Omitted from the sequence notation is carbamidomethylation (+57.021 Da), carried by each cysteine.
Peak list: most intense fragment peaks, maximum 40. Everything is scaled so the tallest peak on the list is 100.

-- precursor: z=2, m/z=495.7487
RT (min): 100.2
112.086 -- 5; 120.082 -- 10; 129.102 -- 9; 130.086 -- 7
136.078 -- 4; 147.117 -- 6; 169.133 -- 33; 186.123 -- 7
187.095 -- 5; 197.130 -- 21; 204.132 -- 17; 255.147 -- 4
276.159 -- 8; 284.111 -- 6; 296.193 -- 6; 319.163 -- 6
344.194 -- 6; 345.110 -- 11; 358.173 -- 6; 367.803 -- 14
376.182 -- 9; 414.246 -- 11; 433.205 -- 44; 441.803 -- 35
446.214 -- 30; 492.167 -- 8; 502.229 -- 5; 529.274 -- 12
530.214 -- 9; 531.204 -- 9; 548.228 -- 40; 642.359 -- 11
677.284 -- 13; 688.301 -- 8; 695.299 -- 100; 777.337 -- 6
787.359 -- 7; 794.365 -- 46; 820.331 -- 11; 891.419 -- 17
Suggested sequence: VPVFN[+0.9840]GGDGK (prob. 99%)
PTMs: deamidation on N5; Molecular formula: C44H67N11O15; Mass error: +1.0 ppm; Explained intensity: 74%; Observed mass: 989.483 Da
Ions assigned:
120.082: F immonium
129.102: y1-H2O
130.086: y1-NH3
169.133: a2
186.123: y2-H2O
197.130: b2
204.132: y2
296.193: b3
319.163: y3
344.194: internal-PVF
358.173: y4-H2O
376.182: y4
433.205: y5
446.214: y9^2
530.214: y6-H2O
531.204: y6-NH3
548.228: y6
677.284: y7-H2O
695.299: y7
777.337: y8-NH3
787.359: b8
794.365: y8
891.419: y9

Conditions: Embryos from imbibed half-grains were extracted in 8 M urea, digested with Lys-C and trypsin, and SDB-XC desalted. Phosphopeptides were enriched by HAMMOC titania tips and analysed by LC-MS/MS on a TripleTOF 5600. Sample conditions: organism: Hordeum vulgare; strain: Golden Promise; material: embryo; extract: phosphopeptide enrichment (HAMMOC, titania). Proteins were cut into peptides with trypsin. These spectra were measured on TripleTOF 5600.